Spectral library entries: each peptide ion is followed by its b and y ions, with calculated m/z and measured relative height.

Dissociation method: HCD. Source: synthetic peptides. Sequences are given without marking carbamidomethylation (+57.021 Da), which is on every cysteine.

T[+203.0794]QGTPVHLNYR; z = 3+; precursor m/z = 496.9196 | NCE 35
> 898.49|100 y7
> 1056.56|50 y9
> 702.37|39 y5
> 351.69|27 y5^2
> 565.31|27 y4
> 449.75|25 y7^2
> 452.23|16 y3
> 801.44|14 y6
> 175.12|9 y1
> 500.27|5 y8^2
> 999.54|5 y8
> 338.18|4 y2
> 401.22|4 y6^2

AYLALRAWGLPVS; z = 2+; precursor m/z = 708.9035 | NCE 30
> 1115.64|100 b10
> 302.17|73 y3
> 1002.55|20 b9
> 235.11|13 b2
> 945.53|12 b8
> 1069.62|10 y10
> 348.19|7 b3
> 998.58|7 y9
> 688.41|6 b6
> 1182.70|6 y11
> 606.85|5 b11^2
> 885.49|5 y8
> 415.26|4 y4
> 759.45|4 b7
> 205.12|3 y2
> 419.23|3 b4
> 501.78|3 b9^2
> 558.32|3 b10^2

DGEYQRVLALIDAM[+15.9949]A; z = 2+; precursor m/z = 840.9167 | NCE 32
> 237.09|100 y2
> 1145.59|91 b10
> 1032.51|74 b9
> 1258.68|64 b11
> 1373.71|60 b12
> 961.47|45 b8
> 516.76|40 b9^2
> 308.13|31 y3
> 1444.74|25 b13
> 573.30|23 b10^2
> 423.15|19 y4
> 848.39|14 b7
> 302.10|13 b3
> 536.24|12 y5
> 481.24|10 b8^2
> 749.32|10 b6
> 629.84|5 b11^2
> 649.32|4 y6
> 424.70|3 b7^2
> 720.36|3 y7
> 1088.61|3 y10
> 687.36|2 b12^2

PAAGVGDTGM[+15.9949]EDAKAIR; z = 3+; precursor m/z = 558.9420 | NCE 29
> 753.86|100 y15^2
> 640.30|82 y12^2
> 718.35|52 y14^2
> 169.10|49 b2
> 789.38|49 y16^2
> 554.28|36 y10^2
> 240.13|21 b3
> 689.84|21 y13^2
> 297.16|19 b4
> 396.22|14 b5
> 359.24|12 y3
> 802.44|12 y7
> 611.79|11 y11^2
> 673.40|10 y6
> 175.12|8 y1
> 503.75|8 y9^2
> 1006.50|8 y9
> 487.34|7 y4
> 568.27|7 b7
> 1279.59|7 y12
> 279.69|6 y5^2
> 1107.55|6 y10
> 288.20|4 y2
> 726.34|4 b9
> 475.24|3 y8^2
> 1222.57|3 y11
> 337.20|2 y6^2
> 401.72|2 y7^2
> 453.25|2 b6
> 669.32|2 b8
> 949.48|2 y8
> 1117.45|2 b12
> 244.17|1 y4^2
> 694.31|1 b15^2
> 873.38|1 b10

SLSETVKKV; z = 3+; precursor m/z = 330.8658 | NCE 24
> 395.74|100 y7^2
> 574.39|22 y5
> 452.28|15 y8^2
> 201.12|12 b2
> 287.70|6 y5^2
> 246.18|5 y2
> 374.28|5 y3
> 473.34|5 y4
> 703.43|4 y6
> 118.09|3 y1
> 352.22|3 y6^2
> 790.47|3 y7
> 437.26|2 b8^2

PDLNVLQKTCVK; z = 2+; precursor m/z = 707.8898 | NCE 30
> 876.50|100 y7
> 213.09|73 b2
> 440.21|58 b4
> 601.85|56 y10^2
> 539.28|51 b5
> 763.41|48 y6
> 635.35|42 y5
> 326.17|40 b3
> 507.26|35 y4
> 1089.61|32 y9
> 975.57|28 y8
> 659.36|22 y11^2
> 147.11|20 y1
> 406.21|18 y3
> 246.18|15 y2
> 1202.69|14 y10
> 652.37|11 b6
> 545.31|10 y9^2
> 1317.72|10 y11
> 780.43|9 b7
> 1169.60|7 b10
> 1009.57|6 b9
> 908.52|5 b8
> 1268.67|5 b11
> 488.29|2 y8^2
> 585.30|2 b10^2

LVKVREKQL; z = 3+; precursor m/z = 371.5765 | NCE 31
> 450.78|100 y7^2
> 772.47|99 y6
> 500.32|56 y8^2
> 673.40|33 y5
> 132.10|30 y1
> 900.56|21 y7
> 213.16|16 b2
> 386.74|13 y6^2
> 491.31|11 b8^2
> 260.16|9 y2
> 853.56|8 b7
> 427.28|4 b7^2
> 388.26|3 y3

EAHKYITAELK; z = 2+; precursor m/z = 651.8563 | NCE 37
> 147.11|100 y1
> 260.20|96 y2
> 338.15|83 b3
> 837.47|76 y7
> 965.57|42 y8
> 561.32|37 y5
> 674.41|28 y6
> 551.82|25 y9^2
> 466.24|23 b4
> 629.30|22 b5
> 843.44|20 b7
> 389.24|19 y3
> 742.39|19 b6
> 1043.52|16 b9
> 460.28|15 y4
> 914.47|14 b8
> 201.09|13 b2
> 422.22|5 b7^2
> 483.29|5 y8^2
> 457.74|4 b8^2

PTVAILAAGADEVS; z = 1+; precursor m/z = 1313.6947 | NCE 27
> 482.30|100 b5
> 666.42|89 b7
> 595.38|80 b6
> 369.21|73 b4
> 737.46|65 b8
> 1109.58|55 b12
> 1208.65|34 b13
> 865.51|32 b10
> 980.54|31 b11
> 794.48|30 b9
> 298.18|19 b3
> 719.32|16 y8
> 832.40|16 y9
> 648.28|10 y7

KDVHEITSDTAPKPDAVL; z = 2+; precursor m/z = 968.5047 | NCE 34
> 514.29|100 y5
> 480.26|88 b4
> 609.30|80 b5
> 739.43|69 y7
> 722.38|65 b6
> 1197.57|63 b11
> 1025.49|27 b9
> 343.20|24 b3
> 823.43|24 b7
> 244.13|18 b2
> 1214.63|18 y12
> 911.52|16 y9
> 1126.54|16 b10
> 817.90|14 b15^2
> 642.38|12 y6
> 810.47|12 y8
> 797.41|10 y15^2
> 902.96|10 b17^2
> 910.46|10 b8
> 1113.58|10 y11
> 1327.71|10 y13
> 231.17|6 y2
> 563.77|6 b10^2
> 599.29|6 b11^2
> 853.42|6 b16^2
> 1422.72|6 b13
> 302.21|4 y3
> 513.25|4 b9^2
> 760.39|4 b14^2
> 846.94|4 y16^2
> 1456.75|4 y14
> 711.86|2 b13^2
> 1294.63|2 b12